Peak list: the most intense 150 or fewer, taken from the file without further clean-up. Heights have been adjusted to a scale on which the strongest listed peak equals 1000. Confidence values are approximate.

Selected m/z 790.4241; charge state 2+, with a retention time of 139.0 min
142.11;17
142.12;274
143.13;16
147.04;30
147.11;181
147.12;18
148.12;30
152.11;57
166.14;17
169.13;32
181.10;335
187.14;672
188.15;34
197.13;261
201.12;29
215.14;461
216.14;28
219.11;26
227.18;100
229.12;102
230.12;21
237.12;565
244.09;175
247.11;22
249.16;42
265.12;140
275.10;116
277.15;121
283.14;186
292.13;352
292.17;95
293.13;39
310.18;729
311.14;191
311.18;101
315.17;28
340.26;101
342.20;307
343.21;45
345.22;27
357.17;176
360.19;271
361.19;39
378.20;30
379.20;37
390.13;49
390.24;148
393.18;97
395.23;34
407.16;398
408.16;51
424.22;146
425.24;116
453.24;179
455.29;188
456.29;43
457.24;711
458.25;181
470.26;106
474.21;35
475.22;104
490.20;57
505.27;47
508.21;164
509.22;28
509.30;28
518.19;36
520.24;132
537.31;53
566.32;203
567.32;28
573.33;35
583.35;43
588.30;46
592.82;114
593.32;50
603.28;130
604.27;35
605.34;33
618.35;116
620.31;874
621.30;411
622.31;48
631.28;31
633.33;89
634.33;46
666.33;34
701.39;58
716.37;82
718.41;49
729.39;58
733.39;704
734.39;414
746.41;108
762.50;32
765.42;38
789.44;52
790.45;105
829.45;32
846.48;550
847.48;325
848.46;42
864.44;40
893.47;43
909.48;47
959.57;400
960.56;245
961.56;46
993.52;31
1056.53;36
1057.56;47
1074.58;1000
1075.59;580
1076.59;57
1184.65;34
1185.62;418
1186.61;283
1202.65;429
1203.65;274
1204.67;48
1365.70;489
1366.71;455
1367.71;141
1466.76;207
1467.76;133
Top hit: ITYQDLLLYFYK - 99%
Modified residues: none
Theoretical neutral mass: 1578.8334 Da
Mass error: +0.2 ppm
Explained intensity: 77%
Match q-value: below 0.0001
Protein match: Peptide methionine sulfoxide reductase MsrA (msrA, Q6MP12)
Position in protein: 99-110
Species: Bdellovibrio bacteriovorus
Precursor neutral mass: 1578.834 Da
Order taken from the database: none
Peak identities: y1 (147.11), y1 isotope (148.12), a2 (187.14), a2 isotope (188.15), b2-H2O (197.13), internal-DL-CO (201.12), b2 (215.14), b2 isotope (216.14), internal-LL (227.18), internal-DL (229.12), internal-DL isotope (230.12), internal-TY-CO (237.12), internal-QD (244.09), internal-TY-H2O (247.11), internal-LY-CO (249.16), internal-TY (265.12), internal-LY (277.15), internal-YF-CO (283.14), internal-YQ (292.13), y2-H2O (292.17), internal-YQ isotope (293.13), y2 (310.18), internal-YF (311.14), y2 isotope (311.18), internal-LLL (340.26), internal-DLL (342.20), internal-DLL isotope (343.21), internal-QDL (357.17), b3-H2O (360.19), b3-H2O isotope (361.19), b3 (378.20), internal-LLY (390.24), internal-TYQ (393.18), internal-YQD (407.16), internal-YQD isotope (408.16), internal-LYF (424.22), internal-DLLL (455.29), internal-DLLL isotope (456.29), y3 (457.24), y3 isotope (458.25), internal-QDLL (470.26), internal-YFY (474.21), internal-TYQD (508.21), internal-YQDL (520.24), internal-LLYF (537.31), y9-H2O 2+ (592.82), y9-NH3 2+ (593.32), b5-H2O (603.28), b5-NH3 (604.27), y4 (620.31), y5 (733.39), b7-H2O (829.45), y6 (846.48), y6 isotope (847.48), y7 (959.57), y8-NH3 (1057.56), y8 (1074.58), y8 isotope (1075.59), y8 2nd isotope (1076.59), y9-H2O (1184.65), y9-NH3 (1185.62), y9 (1202.65), y9 isotope (1203.65), y9 2nd isotope (1204.67), y10 (1365.70), y10 isotope (1366.71), y10 2nd isotope (1367.71), y11 (1466.76), y11 isotope (1467.76)

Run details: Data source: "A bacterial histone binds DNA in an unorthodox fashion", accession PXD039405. Sample details: organism: Bdellovibrio bacteriovorus; material: cells; extract: whole cell extract; method: Q Exactive, HCD, 120 min gradient. The peptides result from digestion with trypsin. For these spectra the fragmentation method was HCD.